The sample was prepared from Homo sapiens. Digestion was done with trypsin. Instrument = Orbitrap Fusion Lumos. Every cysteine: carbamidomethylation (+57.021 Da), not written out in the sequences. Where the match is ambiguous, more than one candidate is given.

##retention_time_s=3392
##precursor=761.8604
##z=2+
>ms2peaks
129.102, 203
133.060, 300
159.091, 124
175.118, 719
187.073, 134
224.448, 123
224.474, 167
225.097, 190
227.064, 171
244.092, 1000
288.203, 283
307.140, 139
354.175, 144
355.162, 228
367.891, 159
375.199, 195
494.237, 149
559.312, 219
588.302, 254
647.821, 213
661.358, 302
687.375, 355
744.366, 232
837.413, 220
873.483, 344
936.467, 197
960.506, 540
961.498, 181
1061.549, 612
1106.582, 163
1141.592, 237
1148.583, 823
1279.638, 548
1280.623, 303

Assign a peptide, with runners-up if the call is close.
DQMSTSSVQALAER 99%

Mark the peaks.
| m/z | ion |
|---|---|
| 175.118 | y1 |
| 227.064 | b2-NH3 |
| 244.092 | b2 |
| 375.199 | y3 |
| 559.312 | y5 |
| 687.375 | y6 |
| 873.483 | y8 |
| 960.506 | y9 |
| 1061.549 | y10 |
| 1148.583 | y11 |
| 1279.638 | y12 |

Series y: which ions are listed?
y1, y3, y5, y6, y8, y9, y10, y11 and y12.

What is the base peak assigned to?
You are looking at b2 at m/z 244.092, which corresponds to the first 2 residues (DQ), charge 1+.